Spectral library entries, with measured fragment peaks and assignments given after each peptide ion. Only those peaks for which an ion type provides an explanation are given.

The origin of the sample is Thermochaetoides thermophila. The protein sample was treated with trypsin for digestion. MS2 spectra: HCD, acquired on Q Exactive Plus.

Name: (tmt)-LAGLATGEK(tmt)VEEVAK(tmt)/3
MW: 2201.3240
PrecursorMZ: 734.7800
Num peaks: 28
230.170 100 intact tag
315.259 22 a1
343.254 41 b1
376.275 41 y1
414.291 26 b2
447.311 29 y2
471.312 13 b3
546.380 24 y3
584.396 20 b4
630.900 24 y7++
650.405 22 b9++
655.436 17 b5
675.426 19 y4
699.939 15 b10++
723.932 15 y9++
728.777 21 precursor-H2O+++
764.459 20 b11++
774.454 23 y10++
804.465 29 y5
809.973 27 y11++
828.978 27 b12++
866.513 10 y12++
878.515 25 b13++
895.027 41 y13++
903.537 19 y6
914.035 16 b14++
930.544 69 y14++
942.543 14 b8
How sure: 99%

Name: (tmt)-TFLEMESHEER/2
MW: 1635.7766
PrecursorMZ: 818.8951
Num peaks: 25
110.071 27 imm. H
175.119 45 y1
230.170 100 intact tag
303.222 15 a1
304.161 46 y2
331.217 39 b1
478.285 24 b2
591.369 20 b3
593.791 8 b8-H2O++
657.294 38 y5
667.316 15 b9++
720.412 38 b4
731.840 15 b10++
809.890 21 precursor-H2O++
810.387 58 precursor-NH3++
851.454 20 b5
917.374 28 y7
980.494 27 b6
1046.420 20 y8
1049.522 8 b7-H2O
1067.525 29 b7
1159.503 26 y9
1306.562 35 y10
1333.629 16 b9
1462.662 17 b10
How sure: 99%